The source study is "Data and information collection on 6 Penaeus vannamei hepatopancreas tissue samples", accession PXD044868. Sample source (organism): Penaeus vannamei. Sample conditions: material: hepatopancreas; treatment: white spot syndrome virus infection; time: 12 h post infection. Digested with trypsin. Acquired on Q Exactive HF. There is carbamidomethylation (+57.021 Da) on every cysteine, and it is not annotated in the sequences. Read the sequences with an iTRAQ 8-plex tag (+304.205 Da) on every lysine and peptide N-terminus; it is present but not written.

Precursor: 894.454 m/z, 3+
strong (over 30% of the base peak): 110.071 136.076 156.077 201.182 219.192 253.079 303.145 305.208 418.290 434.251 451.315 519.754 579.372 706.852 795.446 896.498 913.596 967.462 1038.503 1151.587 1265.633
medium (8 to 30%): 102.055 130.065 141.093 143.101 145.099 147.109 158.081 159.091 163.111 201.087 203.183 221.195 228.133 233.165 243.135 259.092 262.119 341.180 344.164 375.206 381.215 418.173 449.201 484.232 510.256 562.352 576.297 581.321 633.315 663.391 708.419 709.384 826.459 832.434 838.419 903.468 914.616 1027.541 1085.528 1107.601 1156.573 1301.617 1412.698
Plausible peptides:
1) EFQEEALNFLEMTSEQK | 0.99
Modified residues: only the fixed ones; Elemental formula: C104[13C]14H185N27[15N]2O39S; Share of listed intensity explained: 35%; Bonds covered: 16 of 16; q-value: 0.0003; Protein match: Putative ADP-ribose pyrophosphatase, mitochondrial (C7M84_015852, A0A423U9J0); Protein positions: 172-188; Protein's organism: Penaeus vannamei; Measured neutral mass: 2680.340 Da
Peak labels:
451.315,y1
1038.503,b6
795.446,y4
1265.633,b8
967.462,b5
896.498,y5
434.251,b1
1151.587,b7
579.372,y2
709.384,b3
102.055,imm E
562.352,y2-NH3
708.419,y3
1027.541,y6
1156.573,y7
838.419,b4
1412.698,b9
581.321,b2